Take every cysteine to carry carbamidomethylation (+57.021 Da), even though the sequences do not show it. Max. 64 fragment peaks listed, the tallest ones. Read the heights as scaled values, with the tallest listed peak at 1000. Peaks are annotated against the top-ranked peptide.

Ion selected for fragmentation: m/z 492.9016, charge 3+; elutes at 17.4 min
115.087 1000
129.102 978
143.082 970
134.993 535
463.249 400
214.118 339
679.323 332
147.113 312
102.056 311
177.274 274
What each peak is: [(147.113, "y1+ +K"), (463.249, "y4+ +STQ"), (679.323, "y6+ +SE"), (143.082, "b2+ +AA"), (214.118, "b3+ +A"), (129.102, "y1-H2O+"), (115.087, "a2+"), (102.056, "imm(E)")]
Top candidate: AAAAQQQESESTQK
Match confidence: very likely
Close rivals: none
PTMs: none | Molecular formula: C58H97N19O26 | Share of listed intensity explained: 85% | Backbone bonds with an ion: 5 of 13

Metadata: Derived from Danio rerio. Conditions of this sample: material: whole larvae; time: 6 days post fertilization. The digesting enzyme was trypsin. Instrument = Q Exactive.